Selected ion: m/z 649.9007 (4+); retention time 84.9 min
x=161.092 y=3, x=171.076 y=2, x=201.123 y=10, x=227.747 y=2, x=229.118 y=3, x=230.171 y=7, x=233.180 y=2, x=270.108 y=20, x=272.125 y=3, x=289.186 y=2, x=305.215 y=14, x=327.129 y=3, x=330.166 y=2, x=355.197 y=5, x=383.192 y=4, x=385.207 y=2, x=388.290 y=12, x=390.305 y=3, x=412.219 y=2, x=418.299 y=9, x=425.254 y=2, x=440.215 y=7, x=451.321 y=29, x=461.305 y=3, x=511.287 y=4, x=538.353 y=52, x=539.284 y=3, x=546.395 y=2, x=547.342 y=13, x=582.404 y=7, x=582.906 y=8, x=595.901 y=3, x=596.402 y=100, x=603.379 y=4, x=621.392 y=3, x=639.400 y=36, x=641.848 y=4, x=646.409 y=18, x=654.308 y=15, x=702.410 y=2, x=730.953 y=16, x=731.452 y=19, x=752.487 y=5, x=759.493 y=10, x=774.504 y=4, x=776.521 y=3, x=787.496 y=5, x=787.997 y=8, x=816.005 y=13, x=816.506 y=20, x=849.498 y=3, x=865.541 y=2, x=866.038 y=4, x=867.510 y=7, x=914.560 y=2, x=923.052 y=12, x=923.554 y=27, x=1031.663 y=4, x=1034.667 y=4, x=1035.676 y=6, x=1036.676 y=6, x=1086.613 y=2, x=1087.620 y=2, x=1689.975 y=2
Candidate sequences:
#1 (tmtpro)-IEVIK(tmtpro)PGDLGVDLTSK(tmtpro)	99%
Modified residues: a TMTpro tag on the N-terminus, a TMTpro tag on K5 and a TMTpro tag on K16
Elemental formula: C99[13C]21H205N21[15N]6O34
Theoretical neutral mass: 2595.5669 Da
Mass error: +2.6 ppm
Explained intensity: 81%
Backbone bonds with an ion: 13 of 15
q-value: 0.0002
Species: Homo sapiens
Neutral mass: 2595.574 Da
Order taken from the database: P6-D8
Fragment annotation: 201.123: int EV-CO; 229.118: int EV; 270.108: int PGD; 272.125: int GVD; 305.215: whole tag; 330.166: int DLT; 383.192: int PGDL; 385.207: int DLGV; 390.305: a1; 418.299: b1; 425.254: y5-H2O++; 440.215: int PGDLG; 451.321: y1; 538.353: y2; 539.284: int PGDLGV; 546.395: int IK(tmtpro); 547.342: b2; 596.402: b5++; 621.392: y3-H2O; 639.400: y3; 646.409: b3; 702.410: int K(tmtpro)PGD; 730.953: b8++; 731.452: b8++ isotope; 752.487: y4; 759.493: b4; 774.504: int EVIK(tmtpro); 787.496: b9++; 787.997: b9++ isotope; 816.005: b10++; 816.506: b10++ isotope; 849.498: y5-H2O; 865.541: b11++; 866.038: b11++ isotope; 867.510: y5; 923.052: b12++; 923.554: b12++ isotope

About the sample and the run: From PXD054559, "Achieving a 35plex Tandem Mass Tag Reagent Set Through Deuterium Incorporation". The sample material stems from Homo sapiens. Experimental condition: material: cells. Proteins were subjected to digestion with trypsin. Fragmentation: HCD.